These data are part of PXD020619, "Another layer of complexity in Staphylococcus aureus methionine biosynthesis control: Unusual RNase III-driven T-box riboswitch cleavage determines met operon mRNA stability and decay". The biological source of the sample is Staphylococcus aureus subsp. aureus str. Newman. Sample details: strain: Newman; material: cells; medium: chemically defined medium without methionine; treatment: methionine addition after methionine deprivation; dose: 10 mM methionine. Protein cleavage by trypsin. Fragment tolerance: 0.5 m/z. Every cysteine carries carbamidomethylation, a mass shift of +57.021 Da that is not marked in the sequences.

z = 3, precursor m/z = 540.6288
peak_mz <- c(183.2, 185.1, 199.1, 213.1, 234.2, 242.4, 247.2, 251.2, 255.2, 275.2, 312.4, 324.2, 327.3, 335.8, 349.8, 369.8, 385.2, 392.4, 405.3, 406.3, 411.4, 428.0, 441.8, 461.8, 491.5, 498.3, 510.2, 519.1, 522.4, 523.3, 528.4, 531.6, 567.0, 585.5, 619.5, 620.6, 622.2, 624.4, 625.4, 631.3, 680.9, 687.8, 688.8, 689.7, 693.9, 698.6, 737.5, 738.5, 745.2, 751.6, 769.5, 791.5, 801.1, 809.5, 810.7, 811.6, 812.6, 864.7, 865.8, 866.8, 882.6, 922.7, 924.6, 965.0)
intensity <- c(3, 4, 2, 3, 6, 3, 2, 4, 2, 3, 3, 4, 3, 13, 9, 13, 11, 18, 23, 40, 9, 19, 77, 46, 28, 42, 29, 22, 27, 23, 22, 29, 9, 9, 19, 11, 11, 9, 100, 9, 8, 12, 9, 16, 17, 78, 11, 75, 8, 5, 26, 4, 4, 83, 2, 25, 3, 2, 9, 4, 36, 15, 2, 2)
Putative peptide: MKDLPIIALDFESK
Conf.: 99%
Chemical formula: C74H122N16O22S
Mass error: +0.3 ppm
Share of listed intensity explained: 63%
From protein: Orotidine 5'-phosphate decarboxylase (pyrF, A6QGA5)
Residues: 1-14
Observed mass: 1618.865 Da
Residues whose order the peaks leave open: D3-L4, D10-E12
Fragment assignments: 625.4 -> y5, 809.5 -> y7, 698.6 -> b6, 441.8 -> b8++, 738.5 -> y6, 461.8 -> y8++, 498.3 -> b9++, 406.3 -> b7++, 882.6 -> b8, 811.6 -> b7, 405.3 -> y7++, 693.9 -> b12++, 922.7 -> y8, 369.8 -> y6++, 737.5 -> b13++, 567.0 -> y10++, 585.5 -> b5, 349.8 -> b6++, 680.9 -> y12++, 745.2 -> y13++, 234.2 -> y2, 791.5 -> y7-H2O, 812.6 -> b7 13C, 810.7 -> y7 13C